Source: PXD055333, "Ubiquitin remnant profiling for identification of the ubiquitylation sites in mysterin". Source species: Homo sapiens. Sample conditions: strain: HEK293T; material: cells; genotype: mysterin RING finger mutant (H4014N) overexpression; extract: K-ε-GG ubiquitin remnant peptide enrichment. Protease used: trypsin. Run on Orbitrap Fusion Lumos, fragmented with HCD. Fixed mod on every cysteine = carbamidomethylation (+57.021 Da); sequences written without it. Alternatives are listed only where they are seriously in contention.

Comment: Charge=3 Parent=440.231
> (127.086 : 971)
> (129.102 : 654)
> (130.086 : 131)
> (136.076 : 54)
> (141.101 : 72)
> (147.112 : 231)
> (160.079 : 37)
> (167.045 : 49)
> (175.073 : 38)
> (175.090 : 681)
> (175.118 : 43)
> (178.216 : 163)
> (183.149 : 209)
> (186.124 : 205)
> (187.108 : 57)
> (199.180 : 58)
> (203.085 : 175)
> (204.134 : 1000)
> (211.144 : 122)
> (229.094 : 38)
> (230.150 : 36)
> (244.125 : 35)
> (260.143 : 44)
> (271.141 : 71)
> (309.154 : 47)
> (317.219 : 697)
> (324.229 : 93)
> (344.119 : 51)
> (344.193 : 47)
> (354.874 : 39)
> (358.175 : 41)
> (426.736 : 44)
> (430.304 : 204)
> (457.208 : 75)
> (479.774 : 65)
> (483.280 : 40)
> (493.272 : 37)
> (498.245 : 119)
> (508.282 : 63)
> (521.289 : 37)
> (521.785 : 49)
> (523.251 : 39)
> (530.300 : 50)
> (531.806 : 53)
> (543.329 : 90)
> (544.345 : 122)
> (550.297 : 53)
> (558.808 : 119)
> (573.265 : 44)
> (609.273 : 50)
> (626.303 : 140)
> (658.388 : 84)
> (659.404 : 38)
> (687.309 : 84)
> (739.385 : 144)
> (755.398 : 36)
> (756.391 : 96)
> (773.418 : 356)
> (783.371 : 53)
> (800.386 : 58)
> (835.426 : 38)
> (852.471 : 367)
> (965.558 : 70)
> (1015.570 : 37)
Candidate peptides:
- AMTK[GG]DNNLLGK [0.99]
Mods: a diglycine remnant of ubiquitin on K4 | Chemical formula: C54H95N17O19S | Monoisotopic mass: 1317.6711 Da | Explained intensity: 58% | Backbone bonds with an ion: 9 of 10 | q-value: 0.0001 | Residues the ladder does not order: A1-M2
Assignments: 129.102 [y1-H2O], 130.086 [y1-NH3], 147.112 [y1], 175.090 [a2], 186.124 [y2-H2O], 187.108 [y2-NH3], 203.085 [b2], 204.134 [y2], 229.094 [int(NN)], 317.219 [y3], 344.119 [int(DNN)], 344.193 [int(TK[GG])], 358.175 [int(K[GG]D)], 430.304 [y4], 457.208 [int(DNNL)], 508.282 [y8^2+], 544.345 [y5], 550.297 [y9-NH3^2+], 558.808 [y9^2+], 573.265 [int(TK[GG]DN)], 658.388 [y6], 755.398 [y7-H2O], 756.391 [y7-NH3], 773.418 [y7], 1015.570 [y8]